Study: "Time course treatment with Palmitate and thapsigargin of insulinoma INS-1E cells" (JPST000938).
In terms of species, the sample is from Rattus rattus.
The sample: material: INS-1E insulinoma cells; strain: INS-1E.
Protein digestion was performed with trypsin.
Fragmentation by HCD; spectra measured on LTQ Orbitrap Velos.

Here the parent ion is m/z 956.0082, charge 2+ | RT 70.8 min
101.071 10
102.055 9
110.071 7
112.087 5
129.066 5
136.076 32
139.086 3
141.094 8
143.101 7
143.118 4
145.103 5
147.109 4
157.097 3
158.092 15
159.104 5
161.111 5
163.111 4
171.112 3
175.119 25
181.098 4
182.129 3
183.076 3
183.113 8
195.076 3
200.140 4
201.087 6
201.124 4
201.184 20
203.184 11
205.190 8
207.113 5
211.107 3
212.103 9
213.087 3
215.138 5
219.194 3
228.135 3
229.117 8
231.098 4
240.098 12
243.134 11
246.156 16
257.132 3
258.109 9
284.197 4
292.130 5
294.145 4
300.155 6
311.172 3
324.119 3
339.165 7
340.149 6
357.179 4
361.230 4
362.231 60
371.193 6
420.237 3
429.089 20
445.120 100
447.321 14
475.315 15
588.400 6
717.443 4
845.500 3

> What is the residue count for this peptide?
It has 14 residues.

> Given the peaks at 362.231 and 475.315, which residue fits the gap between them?
Delta = 113.084; match: leucine or isoleucine (L/I) (residue mass 113.084).

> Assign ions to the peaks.
101.071 -> imm(Q), 102.055 -> imm(E), 112.087 -> imm(R-NH3), 136.076 -> imm(Y), 158.092 -> y1-NH3, 175.119 -> y1, 246.156 -> y2, 300.155 -> int VEA, 339.165 -> int EQV-H2O, 357.179 -> int EQV, 362.231 -> b1, 371.193 -> int LEQ, 447.321 -> a2, 475.315 -> b2, 588.400 -> b3, 717.443 -> b4, 845.500 -> b5

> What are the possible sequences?
[iTRAQ8plex]-GILEQVEAYQTEAR (99%)

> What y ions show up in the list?
y1 and y2.